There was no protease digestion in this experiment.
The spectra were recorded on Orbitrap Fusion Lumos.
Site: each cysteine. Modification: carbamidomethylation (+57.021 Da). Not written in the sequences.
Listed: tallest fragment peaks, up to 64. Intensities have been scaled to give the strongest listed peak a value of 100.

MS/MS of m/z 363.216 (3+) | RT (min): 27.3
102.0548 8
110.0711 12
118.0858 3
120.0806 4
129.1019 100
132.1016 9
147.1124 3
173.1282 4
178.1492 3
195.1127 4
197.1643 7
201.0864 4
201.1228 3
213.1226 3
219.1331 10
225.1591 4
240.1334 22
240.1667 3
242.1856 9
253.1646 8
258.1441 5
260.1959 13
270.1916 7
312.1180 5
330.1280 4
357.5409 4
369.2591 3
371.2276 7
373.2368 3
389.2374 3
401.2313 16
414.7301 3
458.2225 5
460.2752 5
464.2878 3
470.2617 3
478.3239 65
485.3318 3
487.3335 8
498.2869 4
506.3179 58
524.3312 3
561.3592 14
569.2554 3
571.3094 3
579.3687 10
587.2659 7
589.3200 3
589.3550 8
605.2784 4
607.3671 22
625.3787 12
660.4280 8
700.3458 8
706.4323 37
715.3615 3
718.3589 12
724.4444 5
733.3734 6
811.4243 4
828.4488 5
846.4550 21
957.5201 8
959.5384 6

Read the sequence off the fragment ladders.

Precursor (3+) at m/z 363.216: neutral mass 1086.626 Da.

y ladder, starting at 19.018 for water plus a proton, read from the C-terminus:
y1 132.1016: +113.0838 = L/I
y2 260.1959: +128.0943 = K
y3 389.2374: +129.0415 = E
y4 460.2752: +71.0378 = A
y5 589.3200: +129.0448 = E
y6 718.3589: +129.0389 = E
y7 846.4550: +128.0961 = K
y8 959.5384: +113.0834 = L/I
Remainder from the last y ion to MH+: 128.10 = K

The b series goes from the N-terminus, and its starting value is a proton (1.007):
b2 242.1856: +241.1783 = a gap, perhaps K + L/I
b ion 828.4488: +586.2632 = a stretch that the mass alone does not identify
The last b ion falls 241.17 short of MH+ minus water, which corresponds to a gap, perhaps K + L/I

The assignment is KLKEEAEKL, and calculation gives its mass as 1086.628 Da. Caveat: nothing in these steps tells L from I.

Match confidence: confident
Fragment annotation: {"846.4550": "y7", "260.1959": "y2", "718.3589": "y6", "132.1016": "y1", "242.1856": "b2", "700.3458": "y6-H2O", "102.0548": "E immonium", "371.2276": "y3-H2O", "959.5384": "y8", "828.4488": "b7", "460.2752": "y4", "225.1591": "b2-NH3", "811.4243": "b7-NH3", "357.5409": "precursor-NH3^3", "589.3200": "y5", "414.7301": "b7^2", "571.3094": "y5-H2O", "389.2374": "y3", "470.2617": "b8-NH3^2"}